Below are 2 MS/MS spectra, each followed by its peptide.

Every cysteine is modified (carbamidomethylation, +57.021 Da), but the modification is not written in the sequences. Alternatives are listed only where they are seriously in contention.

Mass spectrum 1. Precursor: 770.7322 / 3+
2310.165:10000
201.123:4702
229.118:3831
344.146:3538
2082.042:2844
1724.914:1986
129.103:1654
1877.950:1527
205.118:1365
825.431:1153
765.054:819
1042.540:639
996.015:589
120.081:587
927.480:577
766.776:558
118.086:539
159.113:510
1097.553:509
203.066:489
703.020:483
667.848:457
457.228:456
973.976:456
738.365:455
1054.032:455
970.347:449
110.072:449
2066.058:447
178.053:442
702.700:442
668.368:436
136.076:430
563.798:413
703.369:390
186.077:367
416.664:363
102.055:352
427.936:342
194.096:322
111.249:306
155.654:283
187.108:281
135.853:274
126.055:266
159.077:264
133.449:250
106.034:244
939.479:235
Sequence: VEDLESVGKGAVHDVKDVLDSV [0.90]
Intensity explained: 72%; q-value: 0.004; Organism: Homo sapiens; Residues the ladder does not order: V1-E2, S6-V12, H13-V18
Matched peaks: 102.055 immonium E; 110.072 immonium H; 118.086 y1; 187.108 y2-H2O; 201.123 a2; 203.066 int(DS); 205.118 y2; 229.118 b2; 344.146 b3; 457.228 b4; 563.798 y10^2+; 765.054 parent-NH3^3+; 927.480 y18^2+; 939.479 b18^2+; 996.015 b19^2+; 1097.553 y21-NH3^2+; 1724.914 y17; 1877.950 b18; 2082.042 y20; 2310.165 parent

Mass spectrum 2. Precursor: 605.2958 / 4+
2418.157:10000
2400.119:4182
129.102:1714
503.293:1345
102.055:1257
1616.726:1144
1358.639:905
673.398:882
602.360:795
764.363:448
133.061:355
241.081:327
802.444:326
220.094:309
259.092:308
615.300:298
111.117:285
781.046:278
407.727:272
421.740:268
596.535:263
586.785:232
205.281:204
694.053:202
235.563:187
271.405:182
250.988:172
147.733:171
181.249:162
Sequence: KAKQEEKEEEEEEEAVAREK [0.90]
Intensity explained: 69%; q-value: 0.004; Organism: Mus musculus; Residues the ladder does not order: K1-K7, A17-K20
Matched peaks: 102.055 immonium E; 129.102 y1-H2O; 421.740 b7^2+; 503.293 y4; 602.360 y5; 615.300 b10^2+; 673.398 y6; 802.444 y7; 1358.639 b11; 1616.726 b13; 2418.157 parent

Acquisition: The sample is from Mus musculus. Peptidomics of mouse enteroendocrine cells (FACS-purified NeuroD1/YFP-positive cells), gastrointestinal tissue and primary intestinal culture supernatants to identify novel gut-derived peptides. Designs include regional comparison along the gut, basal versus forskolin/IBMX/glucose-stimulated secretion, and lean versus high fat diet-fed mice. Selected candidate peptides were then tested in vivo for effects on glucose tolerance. No protease was added before measurement. Mass spectrometer: Q Exactive.